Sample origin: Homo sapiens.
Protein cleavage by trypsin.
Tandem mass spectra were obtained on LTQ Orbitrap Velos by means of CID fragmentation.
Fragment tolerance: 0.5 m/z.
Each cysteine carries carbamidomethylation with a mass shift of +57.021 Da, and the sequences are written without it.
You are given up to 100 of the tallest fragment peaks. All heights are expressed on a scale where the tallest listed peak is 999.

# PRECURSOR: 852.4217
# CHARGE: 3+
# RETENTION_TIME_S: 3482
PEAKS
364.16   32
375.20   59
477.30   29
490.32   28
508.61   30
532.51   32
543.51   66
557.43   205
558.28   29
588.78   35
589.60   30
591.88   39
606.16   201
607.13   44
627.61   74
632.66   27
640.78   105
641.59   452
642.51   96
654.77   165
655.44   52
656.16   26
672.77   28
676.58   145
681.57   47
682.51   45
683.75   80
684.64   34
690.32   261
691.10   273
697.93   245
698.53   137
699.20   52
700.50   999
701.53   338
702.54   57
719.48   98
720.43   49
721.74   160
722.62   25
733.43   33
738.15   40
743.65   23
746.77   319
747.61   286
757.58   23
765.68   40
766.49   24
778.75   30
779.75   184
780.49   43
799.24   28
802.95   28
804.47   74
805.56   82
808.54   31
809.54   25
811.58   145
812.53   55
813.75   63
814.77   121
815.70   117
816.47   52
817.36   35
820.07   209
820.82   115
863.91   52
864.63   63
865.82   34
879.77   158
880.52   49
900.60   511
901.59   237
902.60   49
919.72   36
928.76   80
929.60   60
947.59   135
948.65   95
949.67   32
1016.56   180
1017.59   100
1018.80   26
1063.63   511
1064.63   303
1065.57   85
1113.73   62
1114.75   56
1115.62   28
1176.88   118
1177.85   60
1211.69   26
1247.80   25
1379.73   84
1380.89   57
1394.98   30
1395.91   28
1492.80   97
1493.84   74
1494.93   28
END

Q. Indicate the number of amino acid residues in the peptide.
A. 23 amino acid residues.

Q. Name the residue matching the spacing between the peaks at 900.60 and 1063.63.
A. Difference 163.03, in line with tyrosine (Y) (residue mass 163.06).

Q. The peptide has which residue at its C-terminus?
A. Residue: arginine (R).

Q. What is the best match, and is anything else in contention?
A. PPGPQELLDS(ph)PPALYAEPLDSLR
Chance of being right: 99%

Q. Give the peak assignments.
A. {"y6": 700.50, "y8": 900.60, "y9": 1063.63, "b13-H3PO4++": 641.59, "y6 iso1": 701.53, "b14++": 746.77, "y9 iso1": 1064.63, "b13++": 690.32, "b14-H3PO4++": 697.93, "y8 iso1": 901.59, "b11-H3PO4++": 557.43, "b12-H3PO4++ or b11++": 606.16, "b15-H3PO4++": 779.75, "b10-H3PO4": 1016.56, "b12++": 654.77, "y13++": 721.74, "b17-H3PO4++": 879.77, "y7-H2O": 811.58, "b9": 947.59, "y10": 1176.88, "b10-H3PO4 iso1": 1017.59, "b7": 719.48, "b14": 1492.80, "b9 iso1": 948.65, "b13": 1379.73, "b14 iso1": 1493.84, "b11-H3PO4": 1113.73, "y10 iso1": 1177.85, "b13 iso1": 1380.89, "b7 iso1": 720.43, "b5": 477.30, "y4": 490.32, "b11": 1211.69, "y11": 1247.80}

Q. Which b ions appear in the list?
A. b5, b7, b9, b11, b12, b13 and b14.

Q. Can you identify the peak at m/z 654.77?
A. For m/z 654.77, the assignment is b12++: the first 12 residues (PPGPQELLDSPP), charge 2+.